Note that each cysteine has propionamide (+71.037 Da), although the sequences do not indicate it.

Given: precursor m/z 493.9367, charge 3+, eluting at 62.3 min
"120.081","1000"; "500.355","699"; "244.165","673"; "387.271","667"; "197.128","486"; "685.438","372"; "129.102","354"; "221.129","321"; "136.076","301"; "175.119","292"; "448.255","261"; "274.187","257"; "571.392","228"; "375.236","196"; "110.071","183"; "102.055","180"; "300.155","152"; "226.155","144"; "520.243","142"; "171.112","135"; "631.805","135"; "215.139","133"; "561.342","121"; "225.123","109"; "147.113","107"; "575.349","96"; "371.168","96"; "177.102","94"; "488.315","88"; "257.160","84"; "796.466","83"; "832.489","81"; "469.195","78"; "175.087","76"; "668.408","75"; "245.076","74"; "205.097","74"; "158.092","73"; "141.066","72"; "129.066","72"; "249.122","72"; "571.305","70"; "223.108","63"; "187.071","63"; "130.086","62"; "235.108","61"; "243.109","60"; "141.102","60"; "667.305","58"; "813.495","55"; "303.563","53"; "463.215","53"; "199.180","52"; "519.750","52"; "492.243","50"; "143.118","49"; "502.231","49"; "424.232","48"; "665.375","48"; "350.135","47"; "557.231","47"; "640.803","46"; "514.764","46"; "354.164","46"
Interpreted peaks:
175.119,y1 +R
274.187,y2 +V
387.271,y3 +I
500.355,y4 +L
571.392,y5 +A
685.438,y6 +N
813.495,y7 +Q
171.112,b2 +LG
300.155,b3 +E
463.215,b4 +Y
520.243,b5 +G
667.305,b6 +F
158.092,y1-NH3
257.160,y2-NH3
668.408,y6-NH3
796.466,y7-NH3
502.231,b5-H2O
143.118,a2
492.243,a5
177.102,int(GF-CO)
187.071,int(GE)
205.097,int(GF)
243.109,int(QN)
350.135,int(GEY)
102.055,imm(E)
120.081,imm(F)
136.076,imm(Y)
Hits:
* LGEYGFQNALIVR (confidence 99%)
Elemental formula: C68H106N18O19; Error: +0.1 ppm; Bonds covered: 11 of 12; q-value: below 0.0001; From protein: Albumin (ALB, P02769); Residues: 421-433; Measured neutral mass: 1478.788 Da; Order taken from the database: L1-G2

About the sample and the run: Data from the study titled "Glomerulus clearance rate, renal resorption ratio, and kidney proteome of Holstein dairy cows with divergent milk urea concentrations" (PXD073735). The biological source of the sample is Bos taurus. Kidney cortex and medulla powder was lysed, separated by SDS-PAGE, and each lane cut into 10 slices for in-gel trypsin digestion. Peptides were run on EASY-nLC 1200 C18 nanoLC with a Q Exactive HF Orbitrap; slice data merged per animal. Sample conditions: strain: German Holstein; material: kidney cortex and medulla; medium: total mixed ration, 15% crude protein. Proteins were digested with trypsin. The mass spectrometer was Q Exactive HF.